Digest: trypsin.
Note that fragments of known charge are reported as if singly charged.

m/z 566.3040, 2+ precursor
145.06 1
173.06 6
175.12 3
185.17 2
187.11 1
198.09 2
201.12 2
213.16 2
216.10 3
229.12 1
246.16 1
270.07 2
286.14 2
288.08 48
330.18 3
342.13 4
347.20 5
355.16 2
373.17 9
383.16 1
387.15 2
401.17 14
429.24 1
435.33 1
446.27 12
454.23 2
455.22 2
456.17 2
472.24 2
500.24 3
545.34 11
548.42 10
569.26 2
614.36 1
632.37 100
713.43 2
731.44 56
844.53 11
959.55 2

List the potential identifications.
1) DGDLVSVVTAR (prob. 0.99)

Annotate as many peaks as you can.
632.37 is y6 | 731.44 is y7 | 288.08 is b3 | 401.17 is b4 | 446.27 is y4 | 545.34 is y5 | 844.53 is y8 | 373.17 is a4 | 173.06 is b2 | 347.20 is y3 | 175.12 is y1 | 500.24 is b5 | 330.18 is y3-NH3 | 270.07 is b3-H2O | 185.17 is int LV-CO | 472.24 is a5 | 959.55 is y9 | 201.12 is int VT | 569.26 is b6-H2O | 713.43 is y7-H2O | 213.16 is int LV | 286.14 is int GDL | 229.12 is int DL | 383.16 is b4-H2O | 246.16 is y2 | 145.06 is a2 | 429.24 is y4-NH3 | 614.36 is y6-H2O | 187.11 is int VS